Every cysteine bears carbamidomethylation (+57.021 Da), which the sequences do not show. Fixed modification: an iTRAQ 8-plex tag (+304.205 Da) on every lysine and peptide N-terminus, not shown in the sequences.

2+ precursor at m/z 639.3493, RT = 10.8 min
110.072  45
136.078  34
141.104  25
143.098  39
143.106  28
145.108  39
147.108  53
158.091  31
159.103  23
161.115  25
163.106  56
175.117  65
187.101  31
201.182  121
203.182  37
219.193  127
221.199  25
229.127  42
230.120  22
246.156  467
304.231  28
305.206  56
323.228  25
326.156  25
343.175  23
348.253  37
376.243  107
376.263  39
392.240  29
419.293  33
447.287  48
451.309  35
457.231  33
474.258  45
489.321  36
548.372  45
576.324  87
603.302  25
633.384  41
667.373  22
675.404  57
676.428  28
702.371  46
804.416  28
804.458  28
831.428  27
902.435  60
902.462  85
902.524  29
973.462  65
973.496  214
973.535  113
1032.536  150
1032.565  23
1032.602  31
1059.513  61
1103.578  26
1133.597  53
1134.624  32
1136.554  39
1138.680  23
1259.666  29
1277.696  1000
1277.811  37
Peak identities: [(158.091, "y1-NH3+"), (175.117, "y1+"), (229.127, "y2-NH3+"), (246.156, "y2+"), (343.175, "y3-H2O+"), (348.253, "a1+"), (376.243, "b1+"), (419.293, "a2+"), (447.287, "b2+"), (457.231, "y4-NH3+"), (474.258, "y4+"), (576.324, "b3+"), (603.302, "y5+"), (675.404, "b4+"), (702.371, "y6+"), (831.428, "y7+"), (902.462, "y8+"), (1032.565, "b7+"), (1103.578, "b8+"), (1277.696, "parent+")]
Assignment: AAEVELDAR
Confidence in the match: confident, 99%
Theoretical neutral mass: 1276.6930 Da
Precursor error: -7.0 ppm
Cleavages seen: 7 of 8
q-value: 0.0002
Stretches of unproven order: L6-D7

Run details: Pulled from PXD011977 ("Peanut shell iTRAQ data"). Sample from Arachis hypogaea. iTRAQ-labelled peptides pooled, fractionated by high-pH (pH 9.8) reversed-phase HPLC on a Prominence system, fractions analysed on a TripleTOF 5600. Conditions of this sample: run type: fraction series; material: shell; extract: high-pH reversed-phase peptide fraction; itraq channels: mixed treatment conditions. Protein cleavage by trypsin. Instrument | TripleTOF 5600.